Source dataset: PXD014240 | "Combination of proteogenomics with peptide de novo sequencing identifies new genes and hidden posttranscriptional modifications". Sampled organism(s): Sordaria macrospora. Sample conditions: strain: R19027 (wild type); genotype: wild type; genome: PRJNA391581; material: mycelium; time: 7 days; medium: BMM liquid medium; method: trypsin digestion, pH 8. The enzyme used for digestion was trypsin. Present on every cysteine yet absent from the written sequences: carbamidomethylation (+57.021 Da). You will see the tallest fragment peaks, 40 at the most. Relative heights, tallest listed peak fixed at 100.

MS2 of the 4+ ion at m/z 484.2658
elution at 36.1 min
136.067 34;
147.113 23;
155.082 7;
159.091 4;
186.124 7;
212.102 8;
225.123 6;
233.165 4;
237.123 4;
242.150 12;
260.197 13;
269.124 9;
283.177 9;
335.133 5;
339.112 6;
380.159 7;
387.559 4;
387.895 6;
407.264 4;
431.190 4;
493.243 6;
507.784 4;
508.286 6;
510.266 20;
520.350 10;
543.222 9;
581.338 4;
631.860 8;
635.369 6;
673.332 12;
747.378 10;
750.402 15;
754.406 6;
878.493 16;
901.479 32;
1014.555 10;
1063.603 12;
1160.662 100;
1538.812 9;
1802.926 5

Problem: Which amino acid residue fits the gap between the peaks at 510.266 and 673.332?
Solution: A residue mass of 163.063, that of tyrosine (Y), matches the observed gap of 163.066.

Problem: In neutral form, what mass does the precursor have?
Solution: 1933.034 Da, from (m/z − 1.00728) × 4.

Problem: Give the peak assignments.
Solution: 147.113 [y(1) +K]; 260.197 [y(2) +I]; 407.264 [y(3) +F]; 520.350 [y(4) +L]; 635.369 [y(5) +D]; 750.402 [y(6) +D]; 878.493 [y(7) +K]; 1063.603 [y(9) +GK]; 1160.662 [y(10) +P]; 387.559 [y(10)+++]; 1538.812 [y(13) +NYT]; 242.150 [b(2) +IQ]; 510.266 [b(5) +GPN]; 673.332 [b(6) +Y]; 1802.926 [y(16)-H2O]; 225.123 [b(2)-NH3]; 493.243 [b(5)-NH3]; 155.082 [internal-GP]; 186.124 [internal-GK]; 212.102 [internal-PN]; 269.124 [internal-GPN]; 283.177 [internal-PGK]

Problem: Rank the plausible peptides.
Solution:
  IQGPNYTPGKKDDLFIK: 99%

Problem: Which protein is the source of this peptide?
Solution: Elongation factor 2 (SMACR_00852, A0A8S9A7J5), residues 414 to 430.

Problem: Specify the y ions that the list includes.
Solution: y1, y2, y3, y4, y5, y6, y7, y9, y10 and y13.

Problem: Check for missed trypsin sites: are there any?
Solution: Missed cleavage count: 2; located after K10 and K11.

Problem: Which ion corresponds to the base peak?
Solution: Ion: y(10). m/z: 1160.662. Corresponds to the last 10 residues (PGKKDDLFIK), charge 1+.